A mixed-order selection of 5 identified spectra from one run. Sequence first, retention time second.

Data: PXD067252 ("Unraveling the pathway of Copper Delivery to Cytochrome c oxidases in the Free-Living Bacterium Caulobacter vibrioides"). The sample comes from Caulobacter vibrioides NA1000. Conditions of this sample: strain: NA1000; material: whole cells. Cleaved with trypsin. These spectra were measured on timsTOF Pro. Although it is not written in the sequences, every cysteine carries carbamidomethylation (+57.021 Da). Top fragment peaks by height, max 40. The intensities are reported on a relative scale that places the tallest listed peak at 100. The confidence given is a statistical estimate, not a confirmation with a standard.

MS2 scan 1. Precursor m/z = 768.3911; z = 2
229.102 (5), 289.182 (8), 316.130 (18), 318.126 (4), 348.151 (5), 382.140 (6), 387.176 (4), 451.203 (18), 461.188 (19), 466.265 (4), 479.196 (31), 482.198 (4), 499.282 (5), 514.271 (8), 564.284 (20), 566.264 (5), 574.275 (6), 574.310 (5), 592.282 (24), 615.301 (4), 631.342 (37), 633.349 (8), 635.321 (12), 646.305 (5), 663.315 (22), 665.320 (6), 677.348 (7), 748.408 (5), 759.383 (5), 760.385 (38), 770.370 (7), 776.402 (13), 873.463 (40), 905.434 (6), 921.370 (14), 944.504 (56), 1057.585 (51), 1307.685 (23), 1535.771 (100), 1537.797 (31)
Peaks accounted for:
* 289.18 = y(3)
* 574.31 = y(6)
* 631.34 = y(7)
* 760.39 = y(8)
* 873.46 = y(9)
* 944.50 = y(10)
* 1057.59 = y(11)
* 1307.69 = y(13)
* 229.10 = b(2)
* 316.13 = b(3)
* 479.20 = b(4)
* 592.28 = b(5)
* 663.32 = b(6)
* 776.40 = b(7)
* 905.43 = b(8)
* 499.28 = y(5)-18
* 461.19 = b(4)-18
* 574.28 = b(5)-18
* 451.20 = a(4)
* 564.28 = a(5)
* 635.32 = a(6)
* 748.41 = a(7)
* 759.38 = p-18^2
* 1535.77 = p
* 382.14 = int(MSY)
Proposed peptide: PMSYLALEGGVEAAK (confident, 99%)
Elution time: 39.3 minutes

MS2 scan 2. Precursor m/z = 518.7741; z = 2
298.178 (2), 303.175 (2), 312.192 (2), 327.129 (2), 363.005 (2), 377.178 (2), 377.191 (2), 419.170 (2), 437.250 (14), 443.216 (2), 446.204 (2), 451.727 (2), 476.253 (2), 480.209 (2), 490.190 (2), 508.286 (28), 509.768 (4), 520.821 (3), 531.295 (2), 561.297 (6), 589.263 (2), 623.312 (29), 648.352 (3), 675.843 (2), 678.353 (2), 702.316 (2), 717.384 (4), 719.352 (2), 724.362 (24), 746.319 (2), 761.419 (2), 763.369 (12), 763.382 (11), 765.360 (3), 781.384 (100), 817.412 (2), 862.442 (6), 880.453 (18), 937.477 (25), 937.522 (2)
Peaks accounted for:
* 437.25 = y(3)
* 508.29 = y(4)
* 623.31 = y(5)
* 724.36 = y(6)
* 781.38 = y(7)
* 880.45 = y(8)
* 937.48 = y(9)
* 763.37 = b(8)
* 862.44 = b(9)
* 509.77 = p-18^2
Proposed peptide: VGVGTDAYVR (confident, 99%)
Elution time: 24.8 minutes

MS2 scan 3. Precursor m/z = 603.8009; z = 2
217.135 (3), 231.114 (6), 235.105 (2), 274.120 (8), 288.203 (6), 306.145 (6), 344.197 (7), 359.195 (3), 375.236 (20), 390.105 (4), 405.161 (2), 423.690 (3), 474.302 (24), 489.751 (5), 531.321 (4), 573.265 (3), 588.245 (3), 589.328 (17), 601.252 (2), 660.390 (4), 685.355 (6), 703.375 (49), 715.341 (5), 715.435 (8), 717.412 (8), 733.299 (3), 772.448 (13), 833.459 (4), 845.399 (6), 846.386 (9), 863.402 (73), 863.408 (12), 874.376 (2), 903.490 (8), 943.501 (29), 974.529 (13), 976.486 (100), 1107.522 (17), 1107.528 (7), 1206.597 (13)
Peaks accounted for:
* 288.20 = y(2)
* 375.24 = y(3)
* 474.30 = y(4)
* 589.33 = y(5)
* 703.38 = y(6)
* 863.40 = y(7)
* 976.49 = y(8)
* 1107.53 = y(9)
* 231.11 = b(2)
* 344.20 = b(3)
* 733.30 = b(6)
* 685.36 = y(6)-18
* 845.40 = y(7)-18
* 423.69 = y(7)-17^2
* 601.25 = b(5)-17
* 1206.60 = p
* 274.12 = int(LC)
* 390.11 = int(CND)
* 405.16 = int(MLC)
Proposed peptide: VMLCNDVSLR (confident, 99%)
Elution time: 32.0 minutes

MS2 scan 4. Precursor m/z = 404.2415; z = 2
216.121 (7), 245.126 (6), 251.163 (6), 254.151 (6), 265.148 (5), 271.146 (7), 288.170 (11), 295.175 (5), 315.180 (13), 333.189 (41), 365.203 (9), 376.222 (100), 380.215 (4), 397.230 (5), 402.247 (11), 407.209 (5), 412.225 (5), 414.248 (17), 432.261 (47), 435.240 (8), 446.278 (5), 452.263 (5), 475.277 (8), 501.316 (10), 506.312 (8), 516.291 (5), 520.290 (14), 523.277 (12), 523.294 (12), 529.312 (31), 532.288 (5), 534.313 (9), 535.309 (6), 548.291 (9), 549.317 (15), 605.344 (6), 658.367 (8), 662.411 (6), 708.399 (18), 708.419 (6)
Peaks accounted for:
* 376.22 = y(3)
* 523.29 = y(4)
* 708.40 = y(6)
* 432.26 = b(4)
* 529.31 = b(5)
* 414.25 = b(4)-18
* 658.37 = b(6)-18
* 501.32 = a(5)
* 245.13 = int(FP)
* 333.19 = int(GKF)
* 520.29 = int(KFPF)
Proposed peptide: VGKFPFL (fairly confident, 90%)
Elution time: 40.9 minutes

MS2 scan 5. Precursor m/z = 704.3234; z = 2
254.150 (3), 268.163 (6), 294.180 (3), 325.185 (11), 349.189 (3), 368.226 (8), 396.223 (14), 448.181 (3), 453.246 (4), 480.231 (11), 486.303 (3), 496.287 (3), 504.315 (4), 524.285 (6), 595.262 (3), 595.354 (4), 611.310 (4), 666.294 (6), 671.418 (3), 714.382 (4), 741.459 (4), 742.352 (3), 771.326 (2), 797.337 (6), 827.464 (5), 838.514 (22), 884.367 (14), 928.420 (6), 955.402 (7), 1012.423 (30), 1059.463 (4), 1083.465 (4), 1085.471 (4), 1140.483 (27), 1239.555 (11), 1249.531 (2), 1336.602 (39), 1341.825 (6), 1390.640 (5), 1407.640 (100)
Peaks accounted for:
* 349.19 = y(3)
* 480.23 = y(4)
* 595.26 = y(5)
* 666.29 = y(6)
* 797.34 = y(7)
* 884.37 = y(8)
* 955.40 = y(9)
* 1012.42 = y(10)
* 1083.47 = y(11)
* 1140.48 = y(12)
* 1239.56 = y(13)
* 1336.60 = y(14)
* 268.16 = b(3)
* 325.19 = b(4)
* 396.22 = b(5)
* 453.25 = b(6)
* 524.29 = b(7)
* 611.31 = b(8)
* 742.35 = b(9)
* 928.42 = b(11)
* 1059.46 = b(12)
* 368.23 = a(5)
* 496.29 = a(7)
* 1407.64 = p
* 254.15 = int(PVG)
Proposed peptide: APVGAGASMADMMAK (confident, 99%)
Elution time: 36.3 minutes